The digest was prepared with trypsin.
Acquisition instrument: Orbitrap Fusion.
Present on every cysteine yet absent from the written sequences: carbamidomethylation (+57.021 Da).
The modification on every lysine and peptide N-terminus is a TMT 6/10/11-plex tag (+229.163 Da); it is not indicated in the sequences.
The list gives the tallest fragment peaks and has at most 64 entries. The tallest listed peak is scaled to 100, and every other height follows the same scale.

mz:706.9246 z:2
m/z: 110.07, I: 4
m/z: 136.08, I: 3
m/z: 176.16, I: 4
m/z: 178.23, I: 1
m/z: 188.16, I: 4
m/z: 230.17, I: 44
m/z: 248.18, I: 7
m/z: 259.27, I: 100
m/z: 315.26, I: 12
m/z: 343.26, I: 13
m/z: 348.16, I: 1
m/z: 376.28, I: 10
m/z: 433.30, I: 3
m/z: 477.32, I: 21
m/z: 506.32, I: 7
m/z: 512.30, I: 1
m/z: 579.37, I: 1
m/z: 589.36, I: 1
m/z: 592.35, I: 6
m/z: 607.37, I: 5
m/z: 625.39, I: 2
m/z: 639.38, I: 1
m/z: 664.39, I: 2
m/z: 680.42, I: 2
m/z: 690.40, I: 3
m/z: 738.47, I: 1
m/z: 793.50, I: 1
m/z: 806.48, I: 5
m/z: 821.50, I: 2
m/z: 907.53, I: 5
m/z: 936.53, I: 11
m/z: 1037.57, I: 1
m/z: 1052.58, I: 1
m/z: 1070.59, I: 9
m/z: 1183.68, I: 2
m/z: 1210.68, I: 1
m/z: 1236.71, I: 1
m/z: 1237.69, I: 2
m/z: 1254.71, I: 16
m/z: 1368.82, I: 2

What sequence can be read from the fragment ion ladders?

The precursor is at m/z 706.9246, its charge is 2+, and its neutral mass is 1411.835 Da.

y ladder, read from the C-terminal end, beginning with water plus a proton (19.018):
y1 376.28: +357.26 = K(+229.16)
y2 477.32: +101.04 = T
y3 592.35: +115.03 = D
y5 806.48: +214.13 = maybe L/I + T; order not shown
y6 907.53: +101.05 = T
y7 1070.59: +163.06 = Y
Mass difference, last y ion to MH+: 342.25 = L/I with the terminal +229.16

From the N-terminus, the b series, with one proton (1.007) as its origin:
b1 343.26: +342.25 = L/I with the terminal +229.16
b2 506.32: +163.06 = Y
b3 607.37: +101.05 = T
b5 821.50: +214.13 = maybe L/I + T; order not shown
b6 936.53: +115.03 = D
b7 1037.57: +101.04 = T
The gap from the last b ion to the whole peptide (MH+, less water) is 357.26, which corresponds to K(+229.16)

That gives LYT<gap 214.13>DTK; these steps do not settle the rest. L is written for L/I.

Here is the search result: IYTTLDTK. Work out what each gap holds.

214.13 = TL (calculated 214.132)
Its calculated mass is 1411.833 Da, and the precursor gives 1411.835.

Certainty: 99%
Assigned peaks: 230.17 cleaved tag | 477.32 y2 | 343.26 b1 | 315.26 a1 | 936.53 b6 | 376.28 y1 | 1070.59 y7 | 506.32 b2 | 592.35 y3 | 607.37 b3 | 907.53 y6 | 806.48 y5 | 136.08 Y immonium | 690.40 b4-H2O | 821.50 b5 | 579.37 a3 | 793.50 a5 | 589.36 b3-H2O | 1037.57 b7 | 1052.58 y7-H2O